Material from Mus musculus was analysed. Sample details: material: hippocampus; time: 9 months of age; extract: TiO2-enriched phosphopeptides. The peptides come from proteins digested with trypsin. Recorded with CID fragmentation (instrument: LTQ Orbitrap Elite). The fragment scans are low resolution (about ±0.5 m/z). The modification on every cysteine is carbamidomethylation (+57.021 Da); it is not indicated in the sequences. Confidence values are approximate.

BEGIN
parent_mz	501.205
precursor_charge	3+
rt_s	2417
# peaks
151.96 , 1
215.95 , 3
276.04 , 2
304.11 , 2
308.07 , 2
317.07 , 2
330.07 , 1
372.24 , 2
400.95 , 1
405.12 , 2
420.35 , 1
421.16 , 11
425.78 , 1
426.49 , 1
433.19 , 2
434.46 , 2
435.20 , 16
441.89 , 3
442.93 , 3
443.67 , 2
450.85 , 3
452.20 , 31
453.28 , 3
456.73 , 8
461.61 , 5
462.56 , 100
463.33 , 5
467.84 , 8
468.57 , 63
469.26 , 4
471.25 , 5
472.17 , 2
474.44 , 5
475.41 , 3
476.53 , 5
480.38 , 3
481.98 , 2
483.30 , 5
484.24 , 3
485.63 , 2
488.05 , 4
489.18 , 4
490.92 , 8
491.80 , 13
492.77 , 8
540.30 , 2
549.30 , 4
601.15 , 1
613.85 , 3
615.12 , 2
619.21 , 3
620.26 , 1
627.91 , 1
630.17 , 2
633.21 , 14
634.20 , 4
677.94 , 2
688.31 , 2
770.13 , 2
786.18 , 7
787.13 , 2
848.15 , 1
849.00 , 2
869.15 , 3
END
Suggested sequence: QSNASS(ph)DVEVEEK
Est. probability: 0.70
Other candidates: QSNAS(ph)SDVEVEEK [0.25]; QS(ph)NASSDVEVEEK [0.05]
Same sequence; the site is what is uncertain.
Protein's organism: Mus musculus; Precursor neutral mass: 1500.593 Da
What each peak is (best match): 405.12 y3+ | 435.20 b8++ | 450.85 b9-H3PO4++ | 468.57 precursor-H3PO4+++ | 490.92 b9-H2O++ | 633.21 y5+ | 634.20 y5+ isotope | 770.13 b7+